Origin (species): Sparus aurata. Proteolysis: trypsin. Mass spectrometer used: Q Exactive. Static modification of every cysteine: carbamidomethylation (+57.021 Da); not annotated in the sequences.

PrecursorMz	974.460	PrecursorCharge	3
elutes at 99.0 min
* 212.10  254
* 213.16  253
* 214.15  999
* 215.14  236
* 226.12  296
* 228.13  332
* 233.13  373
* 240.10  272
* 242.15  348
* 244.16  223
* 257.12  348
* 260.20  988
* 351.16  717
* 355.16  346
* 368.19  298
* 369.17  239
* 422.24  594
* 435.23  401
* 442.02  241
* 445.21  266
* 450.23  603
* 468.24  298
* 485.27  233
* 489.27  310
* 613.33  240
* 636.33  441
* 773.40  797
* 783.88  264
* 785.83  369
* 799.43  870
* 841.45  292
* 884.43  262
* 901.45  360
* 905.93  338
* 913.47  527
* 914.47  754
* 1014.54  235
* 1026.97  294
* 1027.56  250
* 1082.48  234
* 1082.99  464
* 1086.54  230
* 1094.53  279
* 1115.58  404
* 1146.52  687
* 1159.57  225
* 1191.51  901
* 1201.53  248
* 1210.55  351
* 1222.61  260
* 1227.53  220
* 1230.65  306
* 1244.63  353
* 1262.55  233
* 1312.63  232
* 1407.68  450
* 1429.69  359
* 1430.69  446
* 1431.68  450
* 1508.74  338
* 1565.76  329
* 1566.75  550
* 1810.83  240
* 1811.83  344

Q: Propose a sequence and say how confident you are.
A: QIGSVQQQGNAGGMGTYETIQHFNDIK
How sure: 90%

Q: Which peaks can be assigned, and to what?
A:
  260.20 y(2)
  489.27 y(4)
  636.33 y(5)
  773.40 y(6)
  901.45 y(7)
  1014.54 y(8)
  1115.58 y(9)
  1244.63 y(10)
  1407.68 y(11)
  1508.74 y(12)
  1565.76 y(13)
  1810.83 y(16)
  905.93 y(16)++
  1026.97 y(19)++
  242.15 b(2)
  485.27 b(5)
  613.33 b(6)
  884.43 y(7)-NH3
  1082.48 y(20)-NH3++
  1146.52 y(21)-NH3++
  1210.55 y(22)-NH3++
  368.19 b(4)-H2O
  369.17 b(4)-NH3
  468.24 b(5)-NH3
  1094.53 b(11)-NH3
  214.15 a(2)
  215.14 int(TI)
  228.13 int(VQ)
  257.12 int(QQ)
  1082.99 y(20)-NH3++ isotope
  1811.83 y(16) isotope
Probable second peptide in the scan: IVQTYHVNMAGTNPYTTINPQEINAK (3+, m/z 973.16): b(2) 213.16, y(7) 799.43, b(7) 841.45, y(8) 913.47, b(9) 1086.54, b(13) 1429.69